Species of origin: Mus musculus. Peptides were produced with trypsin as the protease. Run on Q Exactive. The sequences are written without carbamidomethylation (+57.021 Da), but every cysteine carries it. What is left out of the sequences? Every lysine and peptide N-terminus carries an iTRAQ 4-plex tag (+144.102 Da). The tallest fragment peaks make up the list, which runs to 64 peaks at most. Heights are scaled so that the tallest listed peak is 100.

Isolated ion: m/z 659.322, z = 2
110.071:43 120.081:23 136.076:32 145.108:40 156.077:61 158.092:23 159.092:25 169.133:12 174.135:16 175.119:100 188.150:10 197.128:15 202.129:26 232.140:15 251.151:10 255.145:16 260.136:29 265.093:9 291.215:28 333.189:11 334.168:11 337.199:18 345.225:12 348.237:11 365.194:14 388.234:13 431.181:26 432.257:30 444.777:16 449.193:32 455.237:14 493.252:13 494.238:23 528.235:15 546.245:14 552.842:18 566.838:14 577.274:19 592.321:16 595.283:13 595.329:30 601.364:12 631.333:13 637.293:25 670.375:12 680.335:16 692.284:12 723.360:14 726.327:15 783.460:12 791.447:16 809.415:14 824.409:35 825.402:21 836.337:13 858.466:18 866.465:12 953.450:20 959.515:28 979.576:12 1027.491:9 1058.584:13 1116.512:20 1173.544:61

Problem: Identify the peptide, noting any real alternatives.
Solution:
  GYETMVNFGR (99%)

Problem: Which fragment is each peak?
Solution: 120.081 is immonium F; 136.076 is immonium Y; 145.108 is whole tag; 158.092 is y1-NH3+; 174.135 is a1+; 175.119 is y1+; 202.129 is b1+; 232.140 is y2+; 337.199 is a2+; 365.194 is b2+; 493.252 is y4+; 494.238 is b3+; 577.274 is b4-H2O+; 592.321 is y5+; 595.283 is b4+; 723.360 is y6+; 726.327 is b5+; 824.409 is y7+; 825.402 is b6+; 953.450 is y8+; 1116.512 is y9+